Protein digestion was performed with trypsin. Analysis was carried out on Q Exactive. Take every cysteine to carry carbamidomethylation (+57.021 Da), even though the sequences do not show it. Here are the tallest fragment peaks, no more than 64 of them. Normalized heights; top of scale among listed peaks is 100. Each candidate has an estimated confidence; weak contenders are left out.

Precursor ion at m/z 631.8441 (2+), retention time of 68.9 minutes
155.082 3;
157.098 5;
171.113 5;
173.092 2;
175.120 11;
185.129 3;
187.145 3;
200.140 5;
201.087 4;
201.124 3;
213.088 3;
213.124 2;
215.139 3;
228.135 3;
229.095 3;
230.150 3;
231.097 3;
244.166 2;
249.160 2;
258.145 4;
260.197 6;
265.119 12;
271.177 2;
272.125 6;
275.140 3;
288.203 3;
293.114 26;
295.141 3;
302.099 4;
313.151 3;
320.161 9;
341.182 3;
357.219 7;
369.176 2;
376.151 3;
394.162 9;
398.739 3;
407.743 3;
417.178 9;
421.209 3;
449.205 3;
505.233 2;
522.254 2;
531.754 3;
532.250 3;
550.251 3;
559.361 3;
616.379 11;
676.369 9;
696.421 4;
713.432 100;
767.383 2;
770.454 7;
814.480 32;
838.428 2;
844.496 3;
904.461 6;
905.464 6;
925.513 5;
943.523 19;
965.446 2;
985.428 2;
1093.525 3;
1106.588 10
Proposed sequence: GVYETPGGTILR - firm, 99%
Calculated monoisotopic mass: 1261.6667 Da
Order not fixed by the main ion series: G1-V2, G8-I10
Fragment annotation: 175.120 y1 +R; 288.203 y2 +L; 559.361 y5 +GTI; 616.379 y6 +G; 713.432 y7 +P; 357.219 y7++; 814.480 y8 +T; 407.743 y8++; 943.523 y9 +E; 1106.588 y10 +Y; 157.098 b2 +GV; 320.161 b3 +Y; 449.205 b4 +E; 550.251 b5 +T; 271.177 y2-NH3; 398.739 y8-H2O++; 925.513 y9-H2O; 421.209 a4; 522.254 a5; 155.082 int. PG; 187.145 int. TI-CO; 213.088 int. ET-H2O; 215.139 int. TI; 231.097 int. ET; 265.119 int. YE-CO; 293.114 int. YE; 313.151 int. TPGG; 376.151 int. YET-H2O; 394.162 int. YET